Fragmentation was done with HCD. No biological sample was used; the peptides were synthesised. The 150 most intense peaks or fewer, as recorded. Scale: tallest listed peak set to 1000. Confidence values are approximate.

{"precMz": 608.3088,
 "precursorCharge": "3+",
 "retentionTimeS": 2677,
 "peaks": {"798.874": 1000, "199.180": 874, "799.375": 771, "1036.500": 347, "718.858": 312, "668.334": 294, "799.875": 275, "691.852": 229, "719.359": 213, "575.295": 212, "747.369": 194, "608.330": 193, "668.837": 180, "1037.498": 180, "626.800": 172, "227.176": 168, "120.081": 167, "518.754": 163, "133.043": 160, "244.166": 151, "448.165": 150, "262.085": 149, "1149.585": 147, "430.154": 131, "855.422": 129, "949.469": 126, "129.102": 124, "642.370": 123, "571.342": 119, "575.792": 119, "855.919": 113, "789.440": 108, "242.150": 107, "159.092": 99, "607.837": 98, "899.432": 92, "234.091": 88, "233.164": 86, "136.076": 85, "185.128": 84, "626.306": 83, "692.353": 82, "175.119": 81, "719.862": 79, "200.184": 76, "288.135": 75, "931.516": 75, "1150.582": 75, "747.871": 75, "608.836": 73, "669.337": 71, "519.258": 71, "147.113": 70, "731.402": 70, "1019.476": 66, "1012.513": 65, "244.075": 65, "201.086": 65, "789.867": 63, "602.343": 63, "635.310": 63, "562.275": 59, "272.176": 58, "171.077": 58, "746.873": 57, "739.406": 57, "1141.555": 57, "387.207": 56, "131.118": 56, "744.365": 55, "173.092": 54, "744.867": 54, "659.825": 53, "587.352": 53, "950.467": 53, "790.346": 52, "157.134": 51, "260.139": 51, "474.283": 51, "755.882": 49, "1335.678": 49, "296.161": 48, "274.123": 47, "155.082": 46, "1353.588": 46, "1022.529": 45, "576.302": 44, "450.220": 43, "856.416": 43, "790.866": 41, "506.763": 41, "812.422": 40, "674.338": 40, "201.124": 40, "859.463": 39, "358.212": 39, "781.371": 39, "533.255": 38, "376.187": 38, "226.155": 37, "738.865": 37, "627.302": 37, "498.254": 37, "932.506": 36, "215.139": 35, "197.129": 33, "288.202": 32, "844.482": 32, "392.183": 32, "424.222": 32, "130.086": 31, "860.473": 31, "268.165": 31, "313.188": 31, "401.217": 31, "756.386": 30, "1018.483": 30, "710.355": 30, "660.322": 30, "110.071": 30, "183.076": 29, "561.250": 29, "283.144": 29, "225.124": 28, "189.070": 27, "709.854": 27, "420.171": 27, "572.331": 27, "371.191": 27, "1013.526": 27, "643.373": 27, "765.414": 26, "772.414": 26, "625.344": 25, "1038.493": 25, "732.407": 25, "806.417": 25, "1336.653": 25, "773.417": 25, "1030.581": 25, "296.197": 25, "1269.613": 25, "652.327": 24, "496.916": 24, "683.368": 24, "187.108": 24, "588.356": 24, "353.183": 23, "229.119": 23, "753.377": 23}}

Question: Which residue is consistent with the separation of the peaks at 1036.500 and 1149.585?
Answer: The spacing comes out at 113.085. That corresponds to leucine or isoleucine (L/I), residue mass 113.084.

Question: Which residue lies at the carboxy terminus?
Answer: K, lysine.

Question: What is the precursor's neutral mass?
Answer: 1821.905 Da. Working: subtract the proton mass 1.00728 from the m/z, then multiply by 3.

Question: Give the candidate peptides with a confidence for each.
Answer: LIC(+57.02)TWLSC(+57.02)FAGRNPK
Posterior probability: 99%

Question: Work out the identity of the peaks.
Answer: 147.11 y1 | 244.17 y2 | 358.21 y3 | 642.37 y6 | 789.44 y7 | 949.47 y8 | 1036.50 y9 | 518.75 y9²⁺ | 1149.59 y10 | 575.30 y10²⁺ | 1335.68 y11 | 668.33 y11²⁺ | 718.86 y12²⁺ | 798.87 y13²⁺ | 855.42 y14²⁺ | 227.18 b2 | 387.21 b3 | 674.34 b5 | 129.10 y1-H2O | 130.09 y1-NH3 | 226.16 y2-H2O | 625.34 y6-NH3 | 772.41 y7-NH3 | 1018.48 y9-H2O | 1019.48 y9-NH3 | 659.83 y11-NH3²⁺ | 709.85 y12-H2O²⁺ | 710.36 y12-NH3²⁺ | 789.87 y13-H2O²⁺ | 781.37 b13-H2O²⁺ | 199.18 a2 | 201.12 int(LS) | 234.09 int(C(+57.02)T-CO) | 244.08 int(C(+57.02)T-H2O) | 260.14 int(TW-CO) | 262.09 int(C(+57.02)T) | 274.12 int(IC(+57.02)) | 288.14 int(TW) | 401.22 int(TWL) | 430.15 int(C(+57.02)TW-H2O) | 448.17 int(C(+57.02)TW) | 561.25 int(IC(+57.02)TW) | 120.08 immonium F | 133.04 immonium C(cam) | 159.09 immonium W | 200.18 a2 13C | 519.26 y9²⁺ 13C | 575.79 y10²⁺ 13C | 643.37 y6 13C | 660.32 y11-NH3²⁺ 13C | 668.84 y11²⁺ 13C | 669.34 y11²⁺ 13C2 | 719.36 y12²⁺ 13C | 719.86 y12²⁺ 13C2 | 773.42 y7-NH3 13C | 799.38 y13²⁺ 13C | 799.88 y13²⁺ 13C2 | 855.92 y14²⁺ 13C | 856.42 y14²⁺ 13C2 | 950.47 y8 13C | 1037.50 y9 13C | 1038.49 y9 13C2 | 1150.58 y10 13C
Likely interfering peptide: LFDLYFYSGQPSQKK, charge 3, m/z 607.64; its peaks: 376.19 b3 | 587.35 y5 | 859.46 y8 | 1022.53 y9